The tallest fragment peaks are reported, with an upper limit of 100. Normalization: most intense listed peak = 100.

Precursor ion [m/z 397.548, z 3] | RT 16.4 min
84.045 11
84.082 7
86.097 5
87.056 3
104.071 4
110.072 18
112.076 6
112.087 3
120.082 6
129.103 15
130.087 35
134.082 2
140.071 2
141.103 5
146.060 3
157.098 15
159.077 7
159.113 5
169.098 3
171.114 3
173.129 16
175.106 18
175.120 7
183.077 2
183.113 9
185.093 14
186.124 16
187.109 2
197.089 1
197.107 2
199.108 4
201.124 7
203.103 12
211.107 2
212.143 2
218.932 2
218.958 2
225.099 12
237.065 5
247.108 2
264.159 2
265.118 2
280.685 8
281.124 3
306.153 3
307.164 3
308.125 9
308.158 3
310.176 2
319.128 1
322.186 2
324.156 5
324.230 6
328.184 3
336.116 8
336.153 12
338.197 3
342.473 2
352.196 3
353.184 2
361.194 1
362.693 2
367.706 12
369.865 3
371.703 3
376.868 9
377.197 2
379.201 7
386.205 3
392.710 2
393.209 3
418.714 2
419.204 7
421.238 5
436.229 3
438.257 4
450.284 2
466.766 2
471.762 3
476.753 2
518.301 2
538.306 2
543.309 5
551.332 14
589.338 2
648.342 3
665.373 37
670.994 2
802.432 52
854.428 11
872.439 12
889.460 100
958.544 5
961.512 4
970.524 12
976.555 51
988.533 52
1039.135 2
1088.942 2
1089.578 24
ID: TTVSHNTKRF
Reliability: secure
Other possibilities: none close
Mods: none
Elemental formula: C51H83N17O16
Matched intensity: 53%
Protein: NADH-cytochrome b5 reductase 1 (CYB5R1, Q9UHQ9)
Location: 55-64
Species: Homo sapiens
Fragment assignments:
322.19  y(2)
450.28  y(3)
551.33  y(4)
665.37  y(5)
802.43  y(6)
889.46  y(7)
988.53  y(8)
1089.58  y(9)
203.10  b(2)
648.34  y(5)-NH3
392.71  y(6)-H2O++
393.21  y(6)-NH3++
872.44  y(7)-NH3
436.23  y(7)-H2O++
970.52  y(8)-H2O
185.09  b(2)-H2O
175.11  a(2)
159.11  internal VS-CO
169.10  internal VS-H2O
173.13  internal TV-CO
183.11  internal TV-H2O
187.11  internal VS
201.12  internal TV
225.10  internal SH
84.08  imm(K-NH3)
87.06  imm(N)
110.07  imm(H)
112.09  imm(R-NH3)
120.08  imm(F)

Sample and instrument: The sample was prepared from Homo sapiens. Conditions of this sample: extract: MHC class I immunoprecipitated peptides. The spectra come from peptides that were not subjected to protease digestion. The instrument was orbitrap.